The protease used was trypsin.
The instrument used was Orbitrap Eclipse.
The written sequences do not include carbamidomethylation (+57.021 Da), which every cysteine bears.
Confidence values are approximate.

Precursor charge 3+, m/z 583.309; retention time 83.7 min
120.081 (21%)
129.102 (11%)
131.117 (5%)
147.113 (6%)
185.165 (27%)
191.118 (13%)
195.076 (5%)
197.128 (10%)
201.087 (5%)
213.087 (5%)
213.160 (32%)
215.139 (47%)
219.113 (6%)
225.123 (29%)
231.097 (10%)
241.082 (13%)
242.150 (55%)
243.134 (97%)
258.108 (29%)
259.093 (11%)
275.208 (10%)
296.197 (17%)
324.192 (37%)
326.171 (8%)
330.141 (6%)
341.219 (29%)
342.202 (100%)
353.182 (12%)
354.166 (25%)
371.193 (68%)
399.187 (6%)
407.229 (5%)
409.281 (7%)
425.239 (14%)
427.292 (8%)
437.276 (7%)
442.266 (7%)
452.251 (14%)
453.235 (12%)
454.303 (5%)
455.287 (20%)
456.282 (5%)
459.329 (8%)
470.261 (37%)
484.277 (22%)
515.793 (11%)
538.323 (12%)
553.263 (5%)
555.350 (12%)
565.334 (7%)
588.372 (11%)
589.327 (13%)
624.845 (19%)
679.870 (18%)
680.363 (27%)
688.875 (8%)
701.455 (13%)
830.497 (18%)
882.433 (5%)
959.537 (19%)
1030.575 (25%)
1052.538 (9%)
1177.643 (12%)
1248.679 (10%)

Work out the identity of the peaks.
147.11 is y1; 275.21 is y2; 459.33 is y4; 588.37 is y5; 701.46 is y6; 830.50 is y7; 959.54 is y8; 1030.58 is y9; 515.79 is y9^2; 1177.64 is y10; 589.33 is y10^2; 1248.68 is y11; 624.85 is y11^2; 688.88 is y12^2; 259.09 is b2; 129.10 is y1-H2O; 679.87 is y12-H2O^2; 680.36 is y12-NH3^2; 241.08 is b2-H2O; 354.17 is b3-H2O; 553.26 is b5-H2O; 231.10 is a2; 353.18 is int(EIQ-H2O); 371.19 is int(EIQ); 442.27 is int(EAIK); 120.08 is F immonium

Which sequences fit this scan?
EEIQAFAEELEAIKK
Posterior probability: 0.99

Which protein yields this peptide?
Uncharacterized protein (KIW84_064008, A0A9D4WBJ9, Pisum sativum), residues 617 to 631.

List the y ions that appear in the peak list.
y1, y2, y4, y5, y6, y7, y8, y9, y10, y11 and y12.